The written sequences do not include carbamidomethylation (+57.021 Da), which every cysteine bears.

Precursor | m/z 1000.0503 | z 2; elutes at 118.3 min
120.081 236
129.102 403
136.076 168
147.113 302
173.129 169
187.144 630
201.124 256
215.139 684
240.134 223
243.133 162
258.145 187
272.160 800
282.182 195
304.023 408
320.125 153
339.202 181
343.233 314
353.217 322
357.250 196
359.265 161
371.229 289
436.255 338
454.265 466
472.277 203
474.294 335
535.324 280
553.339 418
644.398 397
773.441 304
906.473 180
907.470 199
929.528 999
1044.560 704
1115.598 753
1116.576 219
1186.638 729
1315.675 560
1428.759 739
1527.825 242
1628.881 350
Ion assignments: y1 +K at 147.113; y3 +IV at 359.265; y4 +D at 474.294; y6 +GL at 644.398; y7 +E at 773.441; y9 +GV at 929.528; y10 +N[Deamidated] at 1044.560; y11 +A at 1115.598; y12 +A at 1186.638; y13 +E at 1315.675; y14 +L at 1428.759; y15 +V at 1527.825; y16 +T at 1628.881; b2 +TL at 215.139; b3 +G at 272.160; b4 +V at 371.229; b5 +T at 472.277; y1-H2O at 129.102; b4-H2O at 353.217; b5-H2O at 454.265; b6-H2O at 553.339; a2 at 187.144; a4 at 343.233; internal VT-CO at 173.129; internal VT at 201.124; internal GVT-H2O at 240.134; internal LE at 243.133; internal GVT at 258.145
Hits:
#1 TLGVTVLEAAN[Deamidated]GVEGLDIVK: 99%
PTMs: deamidation on N11
Chemical formula: C88H151N21O31
Explained intensity: 81%
Cleavages seen: 15 of 19
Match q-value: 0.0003
From protein: histidine kinase (cheA, A0AAI8QHY6)
Species: Helicobacter cinaedi
Measured neutral mass: 1998.086 Da

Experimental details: The sample is from Helicobacter cinaedi CCUG 18818 = ATCC BAA-847. Proteome of Helicobacter cinaedi strain BAA-847 was profiled under standard culture conditions and after 24 h infection of M1-type macrophages derived from donor blood, to find proteins linked to pathogenicity and foam cell formation. Bacterial cells lysed in SDS/urea, reduced with DTT, alkylated with iodoacetamide, trypsin digested, StageTip desalted; nanoLC on 50 cm C18 column, Q Exactive HF-X DDA top-15 HCD; Mascot and X! Tandem search. Enzymatic digestion was performed using trypsin.